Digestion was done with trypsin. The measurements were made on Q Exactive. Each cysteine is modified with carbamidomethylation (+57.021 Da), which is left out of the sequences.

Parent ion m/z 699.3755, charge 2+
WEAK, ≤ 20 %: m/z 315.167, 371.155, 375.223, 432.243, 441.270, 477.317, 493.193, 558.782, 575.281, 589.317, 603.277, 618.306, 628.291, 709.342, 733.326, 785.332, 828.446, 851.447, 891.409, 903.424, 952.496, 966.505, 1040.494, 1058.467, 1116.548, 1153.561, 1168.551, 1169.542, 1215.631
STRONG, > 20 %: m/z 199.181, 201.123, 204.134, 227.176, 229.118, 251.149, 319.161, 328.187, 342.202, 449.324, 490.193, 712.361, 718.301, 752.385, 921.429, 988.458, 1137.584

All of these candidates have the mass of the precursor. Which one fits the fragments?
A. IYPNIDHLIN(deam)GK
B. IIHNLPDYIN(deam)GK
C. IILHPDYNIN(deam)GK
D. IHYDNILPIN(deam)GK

Result: C, IILHPDYNIN(deam)GK. Matched b and y ions per candidate: 4 for A, 5 for B, 8 for C and 5 for D.

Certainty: very strong
Marked peaks: 204.13 (y2), 319.16 (y3), 432.24 (y4), 709.34 (y6), 921.43 (y8), 227.18 (b2), 477.32 (b4), 966.51 (b8), 903.42 (y8-H2O), 1153.56 (y10-H2O), 199.18 (a2), 449.32 (a4), 490.19 (int. PDYN), 603.28 (int. PDYNI), 718.30 (int. PDYNIN(deam))